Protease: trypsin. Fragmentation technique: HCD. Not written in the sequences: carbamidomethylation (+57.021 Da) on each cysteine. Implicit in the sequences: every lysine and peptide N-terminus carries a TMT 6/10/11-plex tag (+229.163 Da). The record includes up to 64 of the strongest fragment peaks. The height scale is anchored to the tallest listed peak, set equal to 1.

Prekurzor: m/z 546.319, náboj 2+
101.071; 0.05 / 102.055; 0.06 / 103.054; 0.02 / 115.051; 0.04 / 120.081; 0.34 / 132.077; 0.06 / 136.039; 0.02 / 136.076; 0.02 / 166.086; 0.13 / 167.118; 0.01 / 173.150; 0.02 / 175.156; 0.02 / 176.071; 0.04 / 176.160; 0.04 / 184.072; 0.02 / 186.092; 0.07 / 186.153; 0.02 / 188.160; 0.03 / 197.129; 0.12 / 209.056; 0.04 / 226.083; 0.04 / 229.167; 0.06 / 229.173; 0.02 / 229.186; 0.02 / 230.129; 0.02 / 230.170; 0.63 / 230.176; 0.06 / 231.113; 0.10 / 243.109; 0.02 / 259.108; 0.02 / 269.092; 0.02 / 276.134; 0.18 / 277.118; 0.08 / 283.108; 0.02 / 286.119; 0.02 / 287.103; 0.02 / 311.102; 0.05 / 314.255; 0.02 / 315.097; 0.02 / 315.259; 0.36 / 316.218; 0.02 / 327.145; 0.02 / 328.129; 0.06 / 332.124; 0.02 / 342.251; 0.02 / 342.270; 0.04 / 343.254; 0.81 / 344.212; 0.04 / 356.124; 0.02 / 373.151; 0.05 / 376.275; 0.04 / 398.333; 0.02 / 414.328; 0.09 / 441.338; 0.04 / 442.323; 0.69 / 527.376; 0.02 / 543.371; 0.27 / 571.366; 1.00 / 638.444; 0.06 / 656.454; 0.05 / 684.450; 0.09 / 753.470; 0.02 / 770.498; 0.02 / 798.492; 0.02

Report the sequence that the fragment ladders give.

For the precursor at m/z 546.319 in charge state 2+, the neutral mass is 1090.623 Da.

b series from the N-terminal end, starting value H+ (1.007):
b1 343.254: +342.247 = L/I with the terminal +229.16
b2 442.323: +99.069 = V
b3 571.366: +129.043 = E
b4 684.450: +113.084 = L/I
b5 798.492: +114.042 = N
Going from the last b ion to the whole peptide (MH+ minus water): 275.13 = a gap consistent with F + Q

Combined: LVELN(275.13 Da). These steps give only the mass of each gap. Mass does not tell L from I, so L stands for either.

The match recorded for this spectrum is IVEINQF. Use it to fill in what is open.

Gap 275.13 -> QF (275.127)
The peptide's calculated mass is 1090.623 Da.

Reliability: 0.95
Identified fragments:
571.366 → b3
343.254 → b1
442.323 → b2
230.170 → tag ion
315.259 → a1
120.081 → imm F
543.371 → a3
276.134 → y2-H2O
166.086 → y1
414.328 → a2
684.450 → b4
277.118 → y2-NH3
102.055 → imm E
101.071 → imm Q
656.454 → a4
770.498 → a5
243.109 → int(NQ)
798.492 → b5